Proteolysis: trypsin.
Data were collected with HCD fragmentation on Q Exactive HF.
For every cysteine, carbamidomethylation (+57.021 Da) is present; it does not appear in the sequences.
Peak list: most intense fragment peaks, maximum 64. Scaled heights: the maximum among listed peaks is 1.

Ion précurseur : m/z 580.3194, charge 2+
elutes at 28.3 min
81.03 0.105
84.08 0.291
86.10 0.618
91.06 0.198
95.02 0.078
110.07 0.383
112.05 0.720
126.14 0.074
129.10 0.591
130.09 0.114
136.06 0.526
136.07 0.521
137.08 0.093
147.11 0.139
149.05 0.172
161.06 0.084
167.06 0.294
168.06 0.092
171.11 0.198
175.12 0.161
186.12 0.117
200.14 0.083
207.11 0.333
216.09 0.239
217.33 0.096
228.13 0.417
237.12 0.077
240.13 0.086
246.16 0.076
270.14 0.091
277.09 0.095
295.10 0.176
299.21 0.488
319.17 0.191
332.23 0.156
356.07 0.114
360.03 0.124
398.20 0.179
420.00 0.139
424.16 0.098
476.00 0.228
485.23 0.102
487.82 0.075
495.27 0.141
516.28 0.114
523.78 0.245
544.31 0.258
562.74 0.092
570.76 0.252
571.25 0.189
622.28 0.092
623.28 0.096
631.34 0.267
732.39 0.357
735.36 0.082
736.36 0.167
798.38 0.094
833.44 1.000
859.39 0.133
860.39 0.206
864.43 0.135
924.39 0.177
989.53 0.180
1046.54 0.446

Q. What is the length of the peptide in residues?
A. Residues: 12.

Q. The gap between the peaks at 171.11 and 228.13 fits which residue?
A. The two peaks differ by 57.02; this matches glycine (G), residue mass 57.02.

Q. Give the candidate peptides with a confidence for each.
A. IGGVTTSPDGKK (prob. 0.99)

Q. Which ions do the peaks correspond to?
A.
- immonium K-NH3, 84.08
- immonium L/I, 86.10
- y(1)-H2O, 129.10
- y(1)-NH3, 130.09
- y(1), 147.11
- b(2), 171.11
- a(3), 200.14
- b(3), 228.13
- y(3), 332.23
- int. PDGK, 398.20
- y(10) 2+, 495.27
- y(11) 2+, 523.78
- y(5), 544.31
- y(6), 631.34
- y(7), 732.39
- y(8), 833.44
- y(10), 989.53
- y(11), 1046.54

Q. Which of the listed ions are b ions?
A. b2 and b3.

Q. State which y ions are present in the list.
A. y1, y3, y5, y6, y7, y8, y10 and y11.